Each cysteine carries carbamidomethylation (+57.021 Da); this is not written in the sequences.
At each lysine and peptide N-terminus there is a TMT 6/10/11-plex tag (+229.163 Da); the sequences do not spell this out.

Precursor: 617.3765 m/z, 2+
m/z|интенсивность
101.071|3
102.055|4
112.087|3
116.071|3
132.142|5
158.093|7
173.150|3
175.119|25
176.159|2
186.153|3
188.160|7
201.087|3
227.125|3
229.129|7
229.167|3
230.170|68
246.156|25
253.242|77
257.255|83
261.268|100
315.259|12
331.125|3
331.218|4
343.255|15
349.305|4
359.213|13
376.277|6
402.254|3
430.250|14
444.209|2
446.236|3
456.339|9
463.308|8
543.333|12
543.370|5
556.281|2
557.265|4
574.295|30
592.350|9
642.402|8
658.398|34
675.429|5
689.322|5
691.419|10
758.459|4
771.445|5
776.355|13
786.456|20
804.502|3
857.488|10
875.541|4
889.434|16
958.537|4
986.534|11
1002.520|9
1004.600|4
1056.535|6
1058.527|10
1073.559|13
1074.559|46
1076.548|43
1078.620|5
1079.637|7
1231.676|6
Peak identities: y1 +K = 376.28 | y2 +S = 463.31 | y3 +E = 592.35 | y4 +V = 691.42 | y5 +I = 804.50 | y6 +A = 875.54 | b1 +E = 359.21 | b2 +A = 430.25 | b3 +I = 543.33 | b4 +V = 642.40 | b5 +E = 771.45 | a1 = 331.22 | a2 = 402.25 | imm(E) = 102.06 | intact tag = 230.17
Best candidate: EAIVESK
P(correct): 90%
Molecular formula: C49[13C]8H98N10[15N]2O17; Monoisotopic mass: 1232.7382 Da; Share of listed intensity explained: 19%; From protein: Protein kinase domain-containing protein (MGAL_10B041998, A0A8B6DPF9); Protein positions: 73-79; Measured neutral mass: 1232.738 Da; Order taken from the database: none

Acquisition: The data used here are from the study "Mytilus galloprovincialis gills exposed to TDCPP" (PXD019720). The biological material was derived from Mytilus galloprovincialis. Experimental condition: run type: fraction series; material: gills; mixed conditions: control, solvent control (acetone) and TDCPP 10 µg/L at 7 and 28 days; extract: high pH reversed-phase peptide fraction; fraction: fraction 3. The proteins were cleaved with trypsin. The instrument was LTQ Orbitrap Elite.